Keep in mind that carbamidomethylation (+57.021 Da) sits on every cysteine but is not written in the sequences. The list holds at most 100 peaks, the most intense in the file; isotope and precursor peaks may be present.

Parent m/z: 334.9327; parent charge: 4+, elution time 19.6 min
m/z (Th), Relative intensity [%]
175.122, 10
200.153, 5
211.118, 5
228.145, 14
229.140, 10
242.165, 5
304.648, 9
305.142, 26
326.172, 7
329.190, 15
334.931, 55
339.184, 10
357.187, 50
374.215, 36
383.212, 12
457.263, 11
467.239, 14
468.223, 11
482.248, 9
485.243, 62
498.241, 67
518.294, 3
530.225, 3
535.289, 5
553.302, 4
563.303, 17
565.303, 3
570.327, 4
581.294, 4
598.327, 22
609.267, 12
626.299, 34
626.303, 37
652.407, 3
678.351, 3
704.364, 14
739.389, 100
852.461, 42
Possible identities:
  RAEQLLQDAHR [very strong, 99%]
Modifications: none | Mass error: +0.7 ppm | Intensity explained: 78% | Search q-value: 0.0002 | Protein: Laminin subunit beta-2 (Lamb2, Q61292)
Interpreted peaks: 175.122 y1, 200.153 a2, 211.118 b2-17, 228.145 b2, 304.648 y5-18^2, 305.142 y5-17^2, 329.190 a3, 334.931 p^4, 339.184 b3-18, 357.187 b3, 383.212 y3, 467.239 b4-18, 468.223 b4-17, 482.248 y8-17^2, 485.243 b4, 498.241 y4, 581.294 b5-17, 598.327 b5, 609.267 y5-17, 626.299 y5, 739.389 y6, 852.461 y7

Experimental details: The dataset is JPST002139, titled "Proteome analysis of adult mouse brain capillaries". Species of origin: Mus musculus. The study sets up a method to isolate brain capillaries from a single mouse brain for proteomic analysis of the blood-brain barrier. This deposit holds the adult mouse data: brain capillary fractions and whole brain lysates, later compared with neonatal capillary fractions. Brain capillary fractions isolated from single mouse brains and whole brain lysates; trypsin digestion with phase transfer surfactant; nanoLC on TripleTOF, information-dependent acquisition (IDA) and DIA/SWATH for quantification. Recorded for this sample: time: adult. Proteolysis was carried out with trypsin. The spectra were recorded on TripleTOF 5600.